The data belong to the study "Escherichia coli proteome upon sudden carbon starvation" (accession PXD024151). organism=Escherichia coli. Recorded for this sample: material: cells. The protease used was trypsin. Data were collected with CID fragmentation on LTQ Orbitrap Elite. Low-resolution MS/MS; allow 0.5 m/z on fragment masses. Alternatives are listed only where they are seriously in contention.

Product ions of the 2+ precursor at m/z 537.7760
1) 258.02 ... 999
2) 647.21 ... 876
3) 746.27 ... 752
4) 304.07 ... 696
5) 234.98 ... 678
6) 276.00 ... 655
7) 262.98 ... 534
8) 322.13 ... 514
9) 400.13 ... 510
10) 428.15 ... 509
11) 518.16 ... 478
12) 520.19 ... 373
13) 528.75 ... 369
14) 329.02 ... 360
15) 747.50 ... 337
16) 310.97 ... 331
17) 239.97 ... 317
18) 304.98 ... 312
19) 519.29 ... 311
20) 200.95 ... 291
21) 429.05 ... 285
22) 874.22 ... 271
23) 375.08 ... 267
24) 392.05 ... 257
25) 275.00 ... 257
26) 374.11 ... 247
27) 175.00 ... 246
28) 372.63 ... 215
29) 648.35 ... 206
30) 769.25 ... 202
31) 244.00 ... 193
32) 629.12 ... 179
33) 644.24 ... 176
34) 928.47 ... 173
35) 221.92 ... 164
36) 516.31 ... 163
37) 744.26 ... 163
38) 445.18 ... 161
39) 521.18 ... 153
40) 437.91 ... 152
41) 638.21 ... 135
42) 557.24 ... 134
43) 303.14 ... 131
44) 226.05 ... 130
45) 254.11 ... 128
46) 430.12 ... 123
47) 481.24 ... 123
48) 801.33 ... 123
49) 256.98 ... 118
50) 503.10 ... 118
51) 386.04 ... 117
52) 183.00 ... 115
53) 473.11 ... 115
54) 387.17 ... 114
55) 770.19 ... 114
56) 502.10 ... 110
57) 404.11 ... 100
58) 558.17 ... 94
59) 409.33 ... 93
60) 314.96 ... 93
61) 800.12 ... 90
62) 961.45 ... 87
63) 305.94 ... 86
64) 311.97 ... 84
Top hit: LSQVENEQK (99%)
Modified residues: none | Monoisotopic mass: 1073.5353 Da | Precursor error: +2.0 ppm | Intensity explained: 32% | Cleavages seen: 7 of 8 | Protein: Flagellar motor switch protein FliG (fliG, P0ABZ3) | Location: 298-306 | Taxon: Escherichia coli | Order not fixed by the main ion series: Q8-K9
Annotated peaks: 275.00 y2 | 404.11 y3 | 518.16 y4 | 647.21 y5 | 746.27 y6 | 874.22 y7 | 961.45 y8 | 481.24 y8(2+) | 200.95 b2 | 329.02 b3 | 428.15 b4 | 557.24 b5 | 256.98 y2-H2O | 386.04 y3-H2O | 183.00 b2-H2O | 310.97 b3-H2O | 528.75 precursor-H2O(2+) | 648.35 y5 iso1